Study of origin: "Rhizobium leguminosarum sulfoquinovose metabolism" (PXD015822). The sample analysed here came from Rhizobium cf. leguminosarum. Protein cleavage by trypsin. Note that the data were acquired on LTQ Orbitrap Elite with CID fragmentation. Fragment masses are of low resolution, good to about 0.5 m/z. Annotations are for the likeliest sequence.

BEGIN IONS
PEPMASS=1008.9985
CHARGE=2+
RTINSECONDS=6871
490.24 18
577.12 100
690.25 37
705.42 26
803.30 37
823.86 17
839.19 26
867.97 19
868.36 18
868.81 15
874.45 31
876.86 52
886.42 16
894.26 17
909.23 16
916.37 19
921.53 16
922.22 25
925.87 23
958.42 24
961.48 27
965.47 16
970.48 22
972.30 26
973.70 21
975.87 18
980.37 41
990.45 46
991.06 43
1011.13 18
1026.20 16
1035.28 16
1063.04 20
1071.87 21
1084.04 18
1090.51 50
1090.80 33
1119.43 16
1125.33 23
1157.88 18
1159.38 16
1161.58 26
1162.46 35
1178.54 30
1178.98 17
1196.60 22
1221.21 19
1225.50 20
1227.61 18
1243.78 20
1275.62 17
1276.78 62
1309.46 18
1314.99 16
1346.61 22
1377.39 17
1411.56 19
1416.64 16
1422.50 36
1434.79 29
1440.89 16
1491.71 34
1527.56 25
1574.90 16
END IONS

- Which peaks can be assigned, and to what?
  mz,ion
490.24,y4+
577.12,y5+
690.25,y6+
803.30,y7+
874.45,y8+
876.86,y17++
909.23,b9-H2O+
958.42,y18++
961.48,y9+
1090.51,y10+
1125.33,b11-H2O+
1276.78,y11+
1309.46,b13-H2O+
1416.64,y13-H2O+
1434.79,y13+
1491.71,y14+
1527.56,b15+

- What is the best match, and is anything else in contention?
  TYGGFGGTWESALISAMIR
Est. probability: 0.99
Not ruled out: none close

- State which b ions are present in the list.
  b15.

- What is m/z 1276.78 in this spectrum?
  That's y11+ at m/z 1276.78, in other words the last 11 residues (WESALISAMIR), charge 1+.

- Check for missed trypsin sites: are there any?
  No site was missed.

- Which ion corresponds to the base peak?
  The ion at m/z 577.12 is y5+, corresponding to the last 5 residues (SAMIR), charge 1+.